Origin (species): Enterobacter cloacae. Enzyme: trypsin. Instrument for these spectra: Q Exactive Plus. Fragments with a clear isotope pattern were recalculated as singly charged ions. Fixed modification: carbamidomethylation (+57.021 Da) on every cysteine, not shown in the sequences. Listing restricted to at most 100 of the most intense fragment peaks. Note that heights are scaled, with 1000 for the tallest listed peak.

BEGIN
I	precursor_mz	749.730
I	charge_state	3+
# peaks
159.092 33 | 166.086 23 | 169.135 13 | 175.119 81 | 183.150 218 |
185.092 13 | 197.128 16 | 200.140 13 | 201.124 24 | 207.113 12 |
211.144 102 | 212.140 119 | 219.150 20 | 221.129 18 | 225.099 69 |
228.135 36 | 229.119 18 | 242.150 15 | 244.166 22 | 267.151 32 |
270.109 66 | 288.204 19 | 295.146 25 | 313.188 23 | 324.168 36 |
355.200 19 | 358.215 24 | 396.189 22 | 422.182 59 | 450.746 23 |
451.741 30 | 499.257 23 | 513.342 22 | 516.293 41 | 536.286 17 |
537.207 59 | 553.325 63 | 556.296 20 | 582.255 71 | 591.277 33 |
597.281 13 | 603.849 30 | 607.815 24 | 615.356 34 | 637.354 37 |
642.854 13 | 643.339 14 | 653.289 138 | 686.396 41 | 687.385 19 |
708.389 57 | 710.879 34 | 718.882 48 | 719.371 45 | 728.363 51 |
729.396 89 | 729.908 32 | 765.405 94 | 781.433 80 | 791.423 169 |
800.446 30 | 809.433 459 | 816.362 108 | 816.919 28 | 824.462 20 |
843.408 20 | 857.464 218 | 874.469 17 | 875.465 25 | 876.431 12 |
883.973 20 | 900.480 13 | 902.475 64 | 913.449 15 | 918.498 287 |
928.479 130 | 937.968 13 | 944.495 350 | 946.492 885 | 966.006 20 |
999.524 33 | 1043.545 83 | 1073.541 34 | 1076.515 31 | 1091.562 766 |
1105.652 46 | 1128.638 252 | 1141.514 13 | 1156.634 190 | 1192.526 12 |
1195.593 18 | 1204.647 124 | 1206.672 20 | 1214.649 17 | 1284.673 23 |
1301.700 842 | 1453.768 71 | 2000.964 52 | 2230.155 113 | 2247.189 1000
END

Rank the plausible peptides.
RVFAYATHPIFSGNAVNNLR
Match confidence: 99%

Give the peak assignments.
175.119: y(1) | 183.150: int(PI-CO) | 200.140: int(NL-CO) | 211.144: int(PI) | 228.135: int(NL) | 288.204: y(2) | 358.215: int(PIF) | 516.293: y(4) | 615.356: y(5) | 637.354: b(5) | 686.396: y(6) | 708.389: b(6) | 710.879: y(13)-H2O²⁺ | 781.433: a(7) | 791.423: b(7)-H2O | 800.446: y(7) | 809.433: b(7) | 816.919: b(15)²⁺ | 857.464: y(8) | 918.498: a(8) | 928.479: b(8)-H2O | 944.495: y(9) | 946.492: b(8) | 1043.545: b(9) | 1091.562: y(10) | 1128.638: a(10) | 1156.634: b(10) | 1204.647: y(11) | 1284.673: y(12)-NH3 | 1301.700: y(12) | 2247.189: prec